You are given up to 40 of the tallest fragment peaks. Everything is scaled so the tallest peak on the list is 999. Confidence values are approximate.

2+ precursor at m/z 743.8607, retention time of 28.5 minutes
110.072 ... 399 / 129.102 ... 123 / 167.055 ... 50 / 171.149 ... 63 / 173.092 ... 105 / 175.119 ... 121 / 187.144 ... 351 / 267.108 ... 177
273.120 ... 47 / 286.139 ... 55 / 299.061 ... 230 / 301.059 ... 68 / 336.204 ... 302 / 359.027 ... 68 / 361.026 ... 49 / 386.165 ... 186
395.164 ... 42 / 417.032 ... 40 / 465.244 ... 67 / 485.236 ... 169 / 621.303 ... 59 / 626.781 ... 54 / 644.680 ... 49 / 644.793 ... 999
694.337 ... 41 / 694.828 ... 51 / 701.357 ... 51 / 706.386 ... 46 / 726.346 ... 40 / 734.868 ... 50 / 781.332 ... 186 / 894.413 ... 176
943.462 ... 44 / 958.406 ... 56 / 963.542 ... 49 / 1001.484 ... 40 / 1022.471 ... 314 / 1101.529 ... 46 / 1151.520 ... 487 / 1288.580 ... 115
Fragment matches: no assignments
Candidate sequences: unassigned
Measured neutral mass: 1485.707 Da

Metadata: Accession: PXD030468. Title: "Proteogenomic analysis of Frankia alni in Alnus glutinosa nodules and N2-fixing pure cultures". Proteogenomic comparison of the nitrogen-fixing actinobacterium Frankia alni in symbiosis (Alnus glutinosa root nodules, 21 days after inoculation) with nitrogen-replete pure cultures grown on propionate and ammonium. Proteins were quantified by spectral counting to find those more or less abundant in nodules. The sample: organism: Frankia alni; strain: ACN14a. Protease: trypsin. Instrument used: Q Exactive HF.